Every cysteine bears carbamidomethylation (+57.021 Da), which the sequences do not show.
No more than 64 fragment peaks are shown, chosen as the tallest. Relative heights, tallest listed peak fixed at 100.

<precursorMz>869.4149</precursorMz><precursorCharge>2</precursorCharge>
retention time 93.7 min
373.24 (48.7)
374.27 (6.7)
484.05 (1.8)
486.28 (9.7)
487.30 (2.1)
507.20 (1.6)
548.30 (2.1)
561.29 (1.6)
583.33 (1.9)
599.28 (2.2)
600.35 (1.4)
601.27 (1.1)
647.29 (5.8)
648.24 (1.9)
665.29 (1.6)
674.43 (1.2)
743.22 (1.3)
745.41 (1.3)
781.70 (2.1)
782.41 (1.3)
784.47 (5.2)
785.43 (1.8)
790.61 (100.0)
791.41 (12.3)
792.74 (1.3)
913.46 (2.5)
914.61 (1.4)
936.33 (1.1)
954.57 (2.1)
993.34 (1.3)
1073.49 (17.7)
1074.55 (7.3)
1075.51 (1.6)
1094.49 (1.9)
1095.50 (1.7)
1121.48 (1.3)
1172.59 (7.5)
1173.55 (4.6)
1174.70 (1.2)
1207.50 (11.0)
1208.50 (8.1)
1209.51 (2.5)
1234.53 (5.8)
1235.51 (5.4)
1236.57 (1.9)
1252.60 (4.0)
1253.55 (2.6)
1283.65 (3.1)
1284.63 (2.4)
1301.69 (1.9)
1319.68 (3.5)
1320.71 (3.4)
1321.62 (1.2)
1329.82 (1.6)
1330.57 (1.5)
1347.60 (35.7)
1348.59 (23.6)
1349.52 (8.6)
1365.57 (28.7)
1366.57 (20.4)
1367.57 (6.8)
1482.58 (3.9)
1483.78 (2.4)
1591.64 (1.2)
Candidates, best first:
- GTPYM(+15.99)VCEGQIIPEK | 99%
Precursor mass error: +2.2 ppm | Backbone bonds with an ion: 10 of 14 | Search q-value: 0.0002 | From protein: ATP-dependent protease La domain protein (lon, Q6ML08) | Residues: 104-118 | Organism: Bdellovibrio bacteriovorus | Stretches of unproven order: G1-T2, G9-Q10, P13-K15
Marked peaks: 373.24 y3, 374.27 y3 M+1, 486.28 y4, 487.30 y4 M+1, 548.30 b5-H2O, 599.28 y5, 647.29 b6-H2O, 648.24 b6-H2O M+1, 784.47 y7, 785.43 y7 M+1, 790.61 y13²⁺, 913.46 y8, 914.61 y8 M+1, 1073.49 y9, 1074.55 y9 M+1, 1121.48 b10-H2O, 1172.59 y10, 1173.55 y10 M+1, 1234.53 b11-H2O, 1252.60 b11, 1253.55 b11 M+1, 1319.68 y11, 1320.71 y11 M+1, 1347.60 b12-H2O, 1365.57 b12, 1366.57 b12 M+1, 1482.58 y12, 1483.78 y12 M+1

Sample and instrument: Recorded for this sample: organism: Bdellovibrio bacteriovorus; material: cells; extract: sucrose gradient top fraction (soluble cytosolic proteins); method: LTQ Orbitrap Velos, CID, 120 min stepped gradient. The peptides come from proteins digested with trypsin. MS/MS fragmentation: CID. Low-resolution MS/MS; allow 0.5 m/z on fragment masses.